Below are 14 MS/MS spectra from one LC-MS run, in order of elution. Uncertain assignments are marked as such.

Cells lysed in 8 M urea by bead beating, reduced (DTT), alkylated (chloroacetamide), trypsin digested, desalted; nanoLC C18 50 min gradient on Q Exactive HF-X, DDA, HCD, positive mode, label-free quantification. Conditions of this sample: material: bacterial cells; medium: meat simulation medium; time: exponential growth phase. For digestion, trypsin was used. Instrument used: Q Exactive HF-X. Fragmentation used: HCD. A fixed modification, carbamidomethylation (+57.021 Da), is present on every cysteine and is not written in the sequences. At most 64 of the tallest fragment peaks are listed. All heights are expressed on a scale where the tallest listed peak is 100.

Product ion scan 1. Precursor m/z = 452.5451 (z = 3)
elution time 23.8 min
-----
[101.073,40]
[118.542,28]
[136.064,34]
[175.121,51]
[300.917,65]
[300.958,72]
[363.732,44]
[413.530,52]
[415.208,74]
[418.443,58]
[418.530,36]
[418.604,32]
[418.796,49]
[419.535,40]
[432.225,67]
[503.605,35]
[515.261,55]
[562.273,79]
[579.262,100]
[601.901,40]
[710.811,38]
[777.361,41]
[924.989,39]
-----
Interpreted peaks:
  175.121 y1 +R
  432.225 y3 +QE
  579.262 y4 +M[+15.9949]
  562.273 b4
  777.361 b6 +SQ
  515.261 y4-64
  101.073 imm. Q
Matches: {"ERFESQM[+15.9949]QER": "90%"}
Mass error: +14.7 ppm
Measured neutral mass: 1354.613 Da

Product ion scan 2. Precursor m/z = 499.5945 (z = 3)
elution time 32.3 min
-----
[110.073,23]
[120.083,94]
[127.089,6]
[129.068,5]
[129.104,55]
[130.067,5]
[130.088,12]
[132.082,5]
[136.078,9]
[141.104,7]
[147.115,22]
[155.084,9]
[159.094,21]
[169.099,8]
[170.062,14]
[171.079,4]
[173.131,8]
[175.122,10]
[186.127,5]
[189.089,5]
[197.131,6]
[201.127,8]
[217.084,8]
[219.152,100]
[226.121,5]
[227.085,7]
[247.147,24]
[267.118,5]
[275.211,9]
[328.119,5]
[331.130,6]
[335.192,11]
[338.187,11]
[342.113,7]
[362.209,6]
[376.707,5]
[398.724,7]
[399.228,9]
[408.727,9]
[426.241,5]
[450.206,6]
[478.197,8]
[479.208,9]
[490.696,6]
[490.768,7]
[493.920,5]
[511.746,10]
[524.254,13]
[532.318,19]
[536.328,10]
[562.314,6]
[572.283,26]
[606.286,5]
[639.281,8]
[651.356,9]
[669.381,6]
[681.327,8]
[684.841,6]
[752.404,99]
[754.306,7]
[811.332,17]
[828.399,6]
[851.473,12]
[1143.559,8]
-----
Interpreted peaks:
  147.115 y1 +K
  362.209 y4 +AGS
  532.318 y6 +GI
  669.381 y7 +H
  335.192 y7^2+
  408.727 y8^2+ +F
  1143.559 y11 +PDD
  572.283 y11^2+
  684.841 y14^2+ +GPA
  186.127 b2 +KG
  681.327 b7
  828.399 b8 +F
  511.746 b10^2+ +HG
  129.104 y1-18
  130.088 y1-17
  169.099 b2-17
  493.920 precursor-17^3+
  226.121 internal GPA
  328.119 internal PDD
  110.073 imm. H
  120.083 imm. F
Matches: {"KGPAPDDFHGIAGSK": "99%"}
Mass error: +13.2 ppm
Measured neutral mass: 1495.762 Da
Probable co-eluting peptide: FVTDNFKK (2+), giving b2 247.147, y2 275.211, y4 536.328, y5 651.356, y6 752.404, y7 851.473

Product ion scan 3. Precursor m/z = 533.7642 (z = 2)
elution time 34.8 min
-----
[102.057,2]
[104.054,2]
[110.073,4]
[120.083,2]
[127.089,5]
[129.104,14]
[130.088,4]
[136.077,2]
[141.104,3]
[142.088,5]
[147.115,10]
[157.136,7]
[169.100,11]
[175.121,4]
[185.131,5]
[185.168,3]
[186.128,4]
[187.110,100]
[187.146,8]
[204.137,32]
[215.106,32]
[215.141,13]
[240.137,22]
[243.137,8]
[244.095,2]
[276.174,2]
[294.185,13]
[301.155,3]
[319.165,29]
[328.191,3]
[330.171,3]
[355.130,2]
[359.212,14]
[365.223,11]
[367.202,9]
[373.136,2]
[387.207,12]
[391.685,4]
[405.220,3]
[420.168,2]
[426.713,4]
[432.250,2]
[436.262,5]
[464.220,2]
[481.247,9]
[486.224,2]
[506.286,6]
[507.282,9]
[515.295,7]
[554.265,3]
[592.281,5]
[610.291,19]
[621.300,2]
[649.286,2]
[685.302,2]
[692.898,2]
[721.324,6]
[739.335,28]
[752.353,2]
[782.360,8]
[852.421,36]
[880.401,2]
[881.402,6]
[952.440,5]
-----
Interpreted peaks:
  147.115 y1 +K
  204.137 y2 +G
  367.202 y3 +Y
  481.247 y4 +N
  610.291 y5 +E
  739.335 y6 +E
  852.421 y7 +L
  426.713 y7^2+
  215.106 b2 +DV
  328.191 b3 +L
  129.104 y1-18
  130.088 y1-17
  186.128 y2-18
  464.220 y4-17
  592.281 y5-18
  721.324 y6-18
  187.110 a2
  215.141 internal LE-28
  243.137 internal LE
  244.095 internal EN
  486.224 internal LEEN
  102.057 imm. E
  136.077 imm. Y
Matches: {"DVLEENYGK": "99%"}
Mass error: +15.0 ppm
Measured neutral mass: 1065.514 Da

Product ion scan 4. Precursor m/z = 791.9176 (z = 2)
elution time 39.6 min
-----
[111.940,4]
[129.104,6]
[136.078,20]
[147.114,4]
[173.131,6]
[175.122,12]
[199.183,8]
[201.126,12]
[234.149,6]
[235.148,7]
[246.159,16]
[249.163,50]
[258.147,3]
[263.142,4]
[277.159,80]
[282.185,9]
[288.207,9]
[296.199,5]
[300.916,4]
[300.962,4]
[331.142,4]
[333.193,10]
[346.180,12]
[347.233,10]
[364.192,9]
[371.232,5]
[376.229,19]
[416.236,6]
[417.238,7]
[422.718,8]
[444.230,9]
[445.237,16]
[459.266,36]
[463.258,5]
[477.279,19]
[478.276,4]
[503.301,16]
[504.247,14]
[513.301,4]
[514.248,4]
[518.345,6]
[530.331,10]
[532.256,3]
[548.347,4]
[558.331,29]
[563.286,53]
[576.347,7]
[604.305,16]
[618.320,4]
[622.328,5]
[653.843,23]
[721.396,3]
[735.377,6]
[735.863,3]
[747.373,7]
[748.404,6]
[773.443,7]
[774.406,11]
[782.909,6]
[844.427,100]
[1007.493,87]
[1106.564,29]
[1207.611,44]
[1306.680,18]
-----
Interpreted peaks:
  175.122 y1 +R
  246.159 y2 +A
  503.301 y4 +KE
  747.373 y6 +ED
  844.427 y7 +P
  422.718 y7^2+
  1007.493 y8 +Y
  504.247 y8^2+
  1106.564 y9 +V
  1207.611 y10 +T
  604.305 y10^2+
  1306.680 y11 +V
  653.843 y11^2+
  735.377 y12^2+ +Y
  277.159 b2 +LY
  376.229 b3 +V
  477.279 b4 +T
  576.347 b5 +V
  459.266 b4-18
  558.331 b5-18
  721.396 b6-18
  249.163 a2
  548.347 a5
  782.909 precursor-18^2+
  173.131 internal VT-28
  201.126 internal VT
  235.148 internal YV-28
  258.147 internal KE
  263.142 internal YV
  346.180 internal YVT-18
  364.192 internal YVT
  463.258 internal YVTV
  136.078 imm. Y
Matches: {"LYVTVYPEDKEAR": "99%"}
Mass error: +10.6 ppm
Measured neutral mass: 1581.821 Da

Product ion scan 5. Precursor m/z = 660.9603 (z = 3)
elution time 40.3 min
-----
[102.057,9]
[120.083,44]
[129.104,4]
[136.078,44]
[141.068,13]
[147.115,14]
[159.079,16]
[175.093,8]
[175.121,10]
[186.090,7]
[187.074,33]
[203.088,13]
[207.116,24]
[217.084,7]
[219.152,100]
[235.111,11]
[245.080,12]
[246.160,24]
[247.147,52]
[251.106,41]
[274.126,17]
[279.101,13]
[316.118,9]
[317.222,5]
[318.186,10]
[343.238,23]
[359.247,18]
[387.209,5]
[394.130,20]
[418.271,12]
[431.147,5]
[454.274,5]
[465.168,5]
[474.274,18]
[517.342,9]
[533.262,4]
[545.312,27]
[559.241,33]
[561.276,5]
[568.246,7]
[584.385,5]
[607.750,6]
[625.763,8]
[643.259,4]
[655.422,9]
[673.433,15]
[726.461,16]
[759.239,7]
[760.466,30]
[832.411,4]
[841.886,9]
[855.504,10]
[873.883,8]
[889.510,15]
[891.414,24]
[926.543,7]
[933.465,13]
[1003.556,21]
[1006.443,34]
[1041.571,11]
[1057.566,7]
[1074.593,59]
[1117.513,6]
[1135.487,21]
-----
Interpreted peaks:
  175.121 y1 +R
  873.883 y14^2+
  235.111 b2 +YA
  643.259 b11^2+
  207.116 a2
  120.083 imm. F
  136.078 imm. Y
Matches: {"YASGGFIHYCEYPNM[+15.9949]R": "60%", "anything else": "40%"}
Measured neutral mass: 1979.859 Da

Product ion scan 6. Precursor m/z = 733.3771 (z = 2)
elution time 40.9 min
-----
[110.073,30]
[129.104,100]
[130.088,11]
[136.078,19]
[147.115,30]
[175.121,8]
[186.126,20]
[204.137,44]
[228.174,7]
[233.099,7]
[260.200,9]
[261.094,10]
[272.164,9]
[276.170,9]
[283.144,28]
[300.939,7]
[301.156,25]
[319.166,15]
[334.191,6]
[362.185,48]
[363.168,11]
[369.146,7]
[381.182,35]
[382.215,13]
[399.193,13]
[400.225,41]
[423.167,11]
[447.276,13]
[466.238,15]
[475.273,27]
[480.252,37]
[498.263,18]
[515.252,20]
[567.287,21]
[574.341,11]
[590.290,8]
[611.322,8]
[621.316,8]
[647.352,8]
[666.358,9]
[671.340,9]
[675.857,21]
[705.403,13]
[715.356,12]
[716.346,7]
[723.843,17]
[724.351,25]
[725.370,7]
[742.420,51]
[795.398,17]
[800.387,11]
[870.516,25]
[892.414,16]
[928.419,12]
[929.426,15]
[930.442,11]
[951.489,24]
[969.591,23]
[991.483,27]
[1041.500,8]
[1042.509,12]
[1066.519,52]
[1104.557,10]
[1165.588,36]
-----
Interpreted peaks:
  147.115 y1 +K
  204.137 y2 +G
  892.414 y9
  991.483 y10 +V
  621.316 y12^2+ +HI
  362.185 b3 +[-17.0265]-QLH
  475.273 b4 +I
  574.341 b5 +V
  1104.557 b10
  129.104 y1-18
  130.088 y1-17
  186.126 y2-18
  334.191 a3
  447.276 a4
  110.073 imm. H
Matches: {"[-17.0265]-QLHIVNTDAETGGK": "90%"}
Mass error: +12.8 ppm
Measured neutral mass: 1464.740 Da
Probable co-eluting peptide: DGKVNGVEVTFDGK (2+), giving b3 301.156, y3 319.166, b4 400.225, y4 466.238, y5 567.287, y6 666.358, y7 795.398, y9 951.489

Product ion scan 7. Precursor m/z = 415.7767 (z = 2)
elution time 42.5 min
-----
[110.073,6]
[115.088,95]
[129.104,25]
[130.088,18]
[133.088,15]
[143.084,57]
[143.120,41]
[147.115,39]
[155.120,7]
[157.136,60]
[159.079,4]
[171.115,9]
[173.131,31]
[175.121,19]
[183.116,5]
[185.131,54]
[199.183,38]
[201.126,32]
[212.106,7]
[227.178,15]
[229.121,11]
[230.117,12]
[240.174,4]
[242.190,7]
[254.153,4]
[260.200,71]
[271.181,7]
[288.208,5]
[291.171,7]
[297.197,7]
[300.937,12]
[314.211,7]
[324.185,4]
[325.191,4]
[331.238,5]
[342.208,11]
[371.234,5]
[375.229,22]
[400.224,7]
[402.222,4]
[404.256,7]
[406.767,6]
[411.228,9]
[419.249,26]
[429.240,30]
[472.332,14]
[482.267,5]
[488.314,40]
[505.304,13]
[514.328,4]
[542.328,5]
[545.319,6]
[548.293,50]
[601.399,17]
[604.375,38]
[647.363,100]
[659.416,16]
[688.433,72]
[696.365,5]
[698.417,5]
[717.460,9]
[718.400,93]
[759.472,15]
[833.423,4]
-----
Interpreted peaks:
  147.115 y1 +K
  291.171 y3 +GS
  404.256 y4 +L
  505.304 y5 +T
  604.375 y6 +V
  717.460 y7 +L
  227.178 b2 +LL
  129.104 y1-18
  130.088 y1-17
  199.183 a2
  406.767 precursor-18^2+
Matches: {"LLVTLGSK": "90%"}
Mass error: +13.9 ppm
Measured neutral mass: 829.539 Da
Probable co-eluting peptide: AASLIDIK (2+), giving b2 143.084, b3 230.117, y2 260.200, y3 375.229, y4 488.314, y5 601.399, y6 688.433, y7 759.472

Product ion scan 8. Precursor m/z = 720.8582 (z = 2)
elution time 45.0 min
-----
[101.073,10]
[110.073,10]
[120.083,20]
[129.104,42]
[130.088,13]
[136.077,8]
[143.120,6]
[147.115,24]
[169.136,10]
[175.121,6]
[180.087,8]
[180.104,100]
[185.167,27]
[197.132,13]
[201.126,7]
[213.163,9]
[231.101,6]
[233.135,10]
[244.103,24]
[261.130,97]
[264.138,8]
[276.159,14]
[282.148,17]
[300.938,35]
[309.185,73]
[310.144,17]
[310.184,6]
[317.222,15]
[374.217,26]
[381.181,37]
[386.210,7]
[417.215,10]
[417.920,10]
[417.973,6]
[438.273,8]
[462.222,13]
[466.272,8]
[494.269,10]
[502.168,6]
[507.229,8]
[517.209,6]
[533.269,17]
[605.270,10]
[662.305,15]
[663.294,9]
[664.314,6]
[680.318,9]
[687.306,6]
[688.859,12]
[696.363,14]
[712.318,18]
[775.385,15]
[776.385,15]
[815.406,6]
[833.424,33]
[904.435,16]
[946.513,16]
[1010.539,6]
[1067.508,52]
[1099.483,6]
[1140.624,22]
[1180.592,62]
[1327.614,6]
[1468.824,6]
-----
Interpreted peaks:
  276.159 y2 +KE
  462.222 y4 +GE
  533.269 y5 +A
  662.305 y6 +E
  775.385 y7 +I
  904.435 y8 +E
  1067.508 y9 +Y
  1180.592 y10 +I
  1327.614 y11 +M[+15.9949]
  664.314 y11^2+
  261.130 b2 +IM[+15.9949]
  374.217 b3 +I
  197.132 b2-64
  233.135 a2
  688.859 precursor-64^2+
  386.210 internal AGEK
  136.077 imm. Y
  776.385 y7 isotope
Matches: {"IM[+15.9949]IYEIEAGEKE": "99%"}
Mass error: +11.4 ppm
Measured neutral mass: 1439.702 Da

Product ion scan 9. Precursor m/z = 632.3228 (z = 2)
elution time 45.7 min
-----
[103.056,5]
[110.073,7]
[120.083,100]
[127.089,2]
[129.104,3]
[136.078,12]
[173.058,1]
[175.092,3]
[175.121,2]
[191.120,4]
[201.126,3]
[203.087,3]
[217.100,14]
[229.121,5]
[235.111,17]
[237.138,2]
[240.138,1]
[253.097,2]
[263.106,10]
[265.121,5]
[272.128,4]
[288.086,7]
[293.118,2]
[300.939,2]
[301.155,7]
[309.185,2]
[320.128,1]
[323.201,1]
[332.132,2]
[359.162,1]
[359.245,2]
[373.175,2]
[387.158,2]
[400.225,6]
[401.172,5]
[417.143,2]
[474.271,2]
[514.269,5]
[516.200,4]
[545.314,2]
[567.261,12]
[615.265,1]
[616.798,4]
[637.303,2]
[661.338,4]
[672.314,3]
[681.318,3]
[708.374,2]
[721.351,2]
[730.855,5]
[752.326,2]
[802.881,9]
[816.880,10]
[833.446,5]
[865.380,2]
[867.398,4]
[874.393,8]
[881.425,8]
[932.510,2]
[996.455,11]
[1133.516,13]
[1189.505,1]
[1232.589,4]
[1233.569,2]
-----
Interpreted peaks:
  175.121 y1 +R
  833.446 y7
  932.510 y8 +V
  203.087 b2 +AM
  332.132 b3 +E
  175.092 a2
Matches: {"AMEVSLMNNVR": "90%"}
Mass error: +15.8 ppm
Measured neutral mass: 1262.631 Da
Probable co-eluting peptide: YEYFRADEDYADIAR (3+), giving b2 293.118, y3 359.245, y4 474.271, y5 545.314, y6 708.374

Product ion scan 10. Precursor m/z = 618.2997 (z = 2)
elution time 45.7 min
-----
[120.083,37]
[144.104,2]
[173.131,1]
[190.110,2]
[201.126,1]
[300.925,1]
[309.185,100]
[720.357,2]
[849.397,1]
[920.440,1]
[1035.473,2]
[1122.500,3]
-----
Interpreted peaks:
  720.357 y5
  849.397 y6 +E
  920.440 y7 +A
  1035.473 y8 +D
  1122.500 y9 +S
  201.126 b2 +IS
  173.131 a2
Matches: {"ISDAEWEVMR": "90%"}
Mass error: +15.9 ppm
Measured neutral mass: 1234.585 Da

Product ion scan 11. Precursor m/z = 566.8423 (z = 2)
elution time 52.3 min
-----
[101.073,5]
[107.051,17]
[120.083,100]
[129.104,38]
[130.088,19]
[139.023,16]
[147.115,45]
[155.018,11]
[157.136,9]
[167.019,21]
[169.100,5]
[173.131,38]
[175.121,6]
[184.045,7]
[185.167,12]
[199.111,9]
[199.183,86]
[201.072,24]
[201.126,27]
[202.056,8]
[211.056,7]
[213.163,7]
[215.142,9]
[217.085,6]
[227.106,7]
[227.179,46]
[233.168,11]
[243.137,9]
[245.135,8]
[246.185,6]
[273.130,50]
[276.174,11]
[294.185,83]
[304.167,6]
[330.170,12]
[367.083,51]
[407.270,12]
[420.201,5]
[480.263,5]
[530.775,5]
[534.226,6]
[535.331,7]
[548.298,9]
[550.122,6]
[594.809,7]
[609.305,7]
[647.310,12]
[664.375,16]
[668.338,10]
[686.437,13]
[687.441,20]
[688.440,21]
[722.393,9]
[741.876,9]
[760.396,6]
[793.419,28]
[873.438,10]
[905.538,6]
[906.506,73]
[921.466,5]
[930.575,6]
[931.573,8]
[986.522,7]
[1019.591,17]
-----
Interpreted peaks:
  147.115 y1 +K
  407.270 y3 +FI
  535.331 y4 +Q
  664.375 y5 +E
  793.419 y6 +E
  906.506 y7 +L
  1019.591 y8 +L
  227.179 b2 +IL
  129.104 y1-18
  130.088 y1-17
  199.183 a2
  534.226 internal EEQF
  101.073 imm. Q
  120.083 imm. F
Matches: {"ILLEEQFIK": "90%", "ILLEEQIFK": "10%"}
Two adjacent residues could be the other way round.
Mass error: +14.2 ppm
Measured neutral mass: 1131.670 Da

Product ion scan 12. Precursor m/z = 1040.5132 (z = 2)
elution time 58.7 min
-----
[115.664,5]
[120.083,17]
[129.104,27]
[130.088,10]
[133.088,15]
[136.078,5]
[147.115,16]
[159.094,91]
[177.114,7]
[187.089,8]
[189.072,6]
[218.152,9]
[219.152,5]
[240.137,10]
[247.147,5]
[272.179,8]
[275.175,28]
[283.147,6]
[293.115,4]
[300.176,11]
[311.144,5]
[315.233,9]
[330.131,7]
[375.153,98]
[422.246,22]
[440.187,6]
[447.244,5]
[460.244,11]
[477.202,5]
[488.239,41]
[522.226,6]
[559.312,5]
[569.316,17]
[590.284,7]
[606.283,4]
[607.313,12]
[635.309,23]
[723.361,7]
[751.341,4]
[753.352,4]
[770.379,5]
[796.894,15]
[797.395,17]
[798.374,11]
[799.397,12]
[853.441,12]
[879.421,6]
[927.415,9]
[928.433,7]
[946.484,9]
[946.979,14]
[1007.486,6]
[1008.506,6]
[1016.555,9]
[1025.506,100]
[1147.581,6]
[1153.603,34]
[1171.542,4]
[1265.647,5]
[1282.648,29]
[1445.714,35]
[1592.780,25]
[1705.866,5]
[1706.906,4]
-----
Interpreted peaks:
  147.115 y1 +K
  218.152 y2 +A
  275.175 y3 +G
  422.246 y4 +F
  569.316 y5 +F
  1025.506 y9
  1153.603 y10 +K
  1282.648 y11 +E
  1445.714 y12 +Y
  723.361 y12^2+
  1592.780 y13 +F
  796.894 y13^2+
  1705.866 y14 +L
  853.441 y14^2+
  946.484 y15^2+ +W
  189.072 b2 +GM
  375.153 b3 +W
  488.239 b4 +L
  635.309 b5 +F
  798.374 b6 +Y
  927.415 b7 +E
  129.104 y1-18
  130.088 y1-17
  460.244 a4
  607.313 a5
  770.379 a6
  272.179 internal WL-28
  283.147 internal FY-28
  293.115 internal YE
  300.176 internal WL
  311.144 internal FY
  440.187 internal FYE
  447.244 internal WLF
  751.341 internal PETEFF
  120.083 imm. F
  136.078 imm. Y
  159.094 imm. W
  797.395 y13^2+ isotope
  946.979 y15^2+ isotope
Matches: {"GMWLFYEKPETEFFGAK": "99%"}
Mass error: +14.7 ppm
Measured neutral mass: 2079.012 Da

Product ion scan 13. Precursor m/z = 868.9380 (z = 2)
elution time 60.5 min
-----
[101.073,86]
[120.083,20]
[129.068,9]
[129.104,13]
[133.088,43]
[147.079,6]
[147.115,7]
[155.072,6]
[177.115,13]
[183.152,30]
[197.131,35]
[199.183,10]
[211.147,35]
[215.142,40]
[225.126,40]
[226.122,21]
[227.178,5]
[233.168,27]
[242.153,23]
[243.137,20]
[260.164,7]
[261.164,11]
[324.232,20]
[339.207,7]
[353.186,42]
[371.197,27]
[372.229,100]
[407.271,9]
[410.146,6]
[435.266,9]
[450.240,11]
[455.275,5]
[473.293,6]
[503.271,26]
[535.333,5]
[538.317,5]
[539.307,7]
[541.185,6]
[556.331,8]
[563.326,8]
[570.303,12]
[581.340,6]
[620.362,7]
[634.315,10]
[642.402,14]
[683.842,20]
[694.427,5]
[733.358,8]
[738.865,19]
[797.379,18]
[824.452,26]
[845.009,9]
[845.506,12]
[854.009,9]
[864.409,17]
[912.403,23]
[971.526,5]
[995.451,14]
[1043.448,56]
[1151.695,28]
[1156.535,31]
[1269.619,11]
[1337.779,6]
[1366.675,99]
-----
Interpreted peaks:
  147.115 y1 +K
  372.229 y3 +PQ
  503.271 y4 +M
  634.315 y5 +M
  797.379 y6 +Y
  912.403 y7 +D
  1043.448 y8 +M
  1156.535 y9 +I
  1269.619 y10 +L
  1366.675 y11 +P
  683.842 y11^2+
  243.137 b2 +EL
  371.197 b3 +Q
  581.340 b5 +PL
  694.427 b6 +I
  129.104 y1-18
  738.865 y12-18^2+
  225.126 b2-18
  353.186 b3-18
  450.240 b4-18
  563.326 b5-18
  215.142 a2
  183.152 internal PL-28
  199.183 internal LI-28
  211.147 internal PL
  226.122 internal QP
  227.178 internal LI
  242.153 internal LQ
  324.232 internal PLI
  339.207 internal LQP
  410.146 internal MDY
  455.275 internal PLIM
  541.185 internal MDYM
  570.303 internal PLIMD
  101.073 imm. Q
Matches: {"ELQPLIMDYMMPQK": "99%"}
Mass error: +15.4 ppm
Measured neutral mass: 1735.861 Da

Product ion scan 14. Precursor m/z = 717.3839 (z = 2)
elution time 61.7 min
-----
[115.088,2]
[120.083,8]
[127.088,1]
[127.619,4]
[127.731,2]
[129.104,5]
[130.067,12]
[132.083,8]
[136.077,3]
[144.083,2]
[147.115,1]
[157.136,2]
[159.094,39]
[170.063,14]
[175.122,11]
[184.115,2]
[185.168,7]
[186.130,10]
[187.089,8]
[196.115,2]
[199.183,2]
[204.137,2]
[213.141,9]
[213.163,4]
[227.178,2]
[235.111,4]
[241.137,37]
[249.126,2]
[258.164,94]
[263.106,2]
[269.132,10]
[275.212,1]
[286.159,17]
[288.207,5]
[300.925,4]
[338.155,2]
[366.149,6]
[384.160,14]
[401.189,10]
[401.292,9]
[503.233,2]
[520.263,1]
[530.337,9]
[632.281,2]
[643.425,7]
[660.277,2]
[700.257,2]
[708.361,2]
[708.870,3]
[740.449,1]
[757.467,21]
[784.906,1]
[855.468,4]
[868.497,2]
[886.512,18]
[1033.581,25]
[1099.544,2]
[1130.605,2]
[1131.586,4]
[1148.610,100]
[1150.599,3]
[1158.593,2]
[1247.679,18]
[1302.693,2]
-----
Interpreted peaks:
  175.122 y1 +R
  288.207 y2 +L
  401.292 y3 +L
  530.337 y4 +E
  643.425 y5 +L
  757.467 y6 +N
  886.512 y7 +E
  1033.581 y8 +F
  1148.610 y9 +D
  1247.679 y10 +V
  286.159 b2 +WV
  401.189 b3 +D
  868.497 y7-18
  1130.605 y9-18
  1131.586 y9-17
  258.164 a2
  708.870 precursor-17^2+
  199.183 internal LL-28
  227.178 internal LL
  235.111 internal DF-28
  263.106 internal DF
  120.083 imm. F
  159.094 imm. W
Matches: {"WVDFENLELLR": "99%"}
Mass error: +12.7 ppm
Measured neutral mass: 1432.753 Da